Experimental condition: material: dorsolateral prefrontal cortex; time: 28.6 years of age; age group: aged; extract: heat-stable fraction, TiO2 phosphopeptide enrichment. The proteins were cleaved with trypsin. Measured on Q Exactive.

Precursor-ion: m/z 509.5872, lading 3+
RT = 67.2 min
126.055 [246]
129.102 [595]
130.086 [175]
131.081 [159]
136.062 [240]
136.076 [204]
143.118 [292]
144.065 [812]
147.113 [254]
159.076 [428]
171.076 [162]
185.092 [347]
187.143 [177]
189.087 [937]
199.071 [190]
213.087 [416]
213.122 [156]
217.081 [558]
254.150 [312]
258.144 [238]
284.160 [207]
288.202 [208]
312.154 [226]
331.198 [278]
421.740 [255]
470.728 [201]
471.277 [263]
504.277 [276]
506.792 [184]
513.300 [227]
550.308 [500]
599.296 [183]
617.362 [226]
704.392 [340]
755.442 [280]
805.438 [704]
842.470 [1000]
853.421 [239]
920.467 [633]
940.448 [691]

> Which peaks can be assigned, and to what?
y1 +K: 147.11
y3 +PS: 331.20
y8: 853.42
y9 +S: 940.45
y9++: 470.73
y12++ +SAV: 599.30
b2 +DT: 217.08
y1-H2O: 129.10
y1-NH3: 130.09
y5-H3PO4: 513.30
y8-H3PO4: 755.44
y9-H3PO4: 842.47
y9-H3PO4++: 421.74
y10-H3PO4++: 471.28
y11-H3PO4++: 506.79
y12-H3PO4++: 550.31
b2-H2O: 199.07
b3-H2O: 312.15
a2: 189.09
internal SA-CO: 131.08
internal SA: 159.08
internal PS: 185.09
internal SAV: 258.14

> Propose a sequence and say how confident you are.
DTISAVSGGKLS(ph)PSK, firm

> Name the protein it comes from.
Microtubule-associated protein 1B (EGK_16567, G7MU92, Macaca mulatta), residues 1241 to 1255; the same sequence is also encoded elsewhere (other genes: 1).

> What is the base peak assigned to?
At m/z 842.470 the ion is y9-H3PO4, which denotes the last 9 residues (SGGKLSPSK), charge 1+ after loss of phosphoric acid.

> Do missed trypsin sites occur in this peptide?
No cut occurred after K10, so the count is 1.

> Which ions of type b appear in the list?
b2.